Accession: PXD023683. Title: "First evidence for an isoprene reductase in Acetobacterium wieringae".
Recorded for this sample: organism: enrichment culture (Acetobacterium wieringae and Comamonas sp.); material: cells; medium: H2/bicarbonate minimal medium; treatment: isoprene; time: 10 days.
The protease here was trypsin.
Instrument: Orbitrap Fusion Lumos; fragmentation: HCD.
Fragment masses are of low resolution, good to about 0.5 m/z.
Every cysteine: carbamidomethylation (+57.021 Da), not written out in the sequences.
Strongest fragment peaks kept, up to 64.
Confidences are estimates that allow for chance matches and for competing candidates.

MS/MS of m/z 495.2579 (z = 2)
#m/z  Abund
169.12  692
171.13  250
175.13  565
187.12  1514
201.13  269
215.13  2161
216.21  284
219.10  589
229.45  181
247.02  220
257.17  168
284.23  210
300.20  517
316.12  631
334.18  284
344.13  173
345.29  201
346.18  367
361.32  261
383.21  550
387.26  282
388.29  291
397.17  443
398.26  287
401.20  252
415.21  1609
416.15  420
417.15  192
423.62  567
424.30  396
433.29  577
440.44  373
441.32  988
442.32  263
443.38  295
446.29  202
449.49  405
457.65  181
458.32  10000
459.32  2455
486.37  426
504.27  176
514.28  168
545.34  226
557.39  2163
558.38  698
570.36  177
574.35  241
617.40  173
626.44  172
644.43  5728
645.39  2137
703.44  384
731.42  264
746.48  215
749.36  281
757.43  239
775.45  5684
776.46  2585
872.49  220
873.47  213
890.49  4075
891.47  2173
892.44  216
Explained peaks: 175.13 (y1 +R) | 361.32 (y3 +SV) | 458.32 (y4 +P) | 557.39 (y5 +V) | 644.43 (y6 +S) | 775.45 (y7 +M) | 388.29 (y7^2) | 890.49 (y8 +D) | 215.13 (b2 +VD) | 346.18 (b3 +M) | 433.29 (b4 +S) | 441.32 (y4-NH3) | 626.44 (y6-H2O) | 757.43 (y7-H2O) | 872.49 (y8-H2O) | 415.21 (b4-H2O) | 514.28 (b5-H2O) | 187.12 (a2) | 416.15 (b4-H2O iso1) | 442.32 (y4-NH3 iso1) | 459.32 (y4 iso1) | 558.38 (y5 iso1) | 645.39 (y6 iso1) | 776.46 (y7 iso1) | 891.47 (y8 iso1)
Candidates, best first: {"VDMSVPSVR": "99%"}
PTMs: none
Elemental formula: C41H72N12O14S
Monoisotopic mass: 988.5012 Da
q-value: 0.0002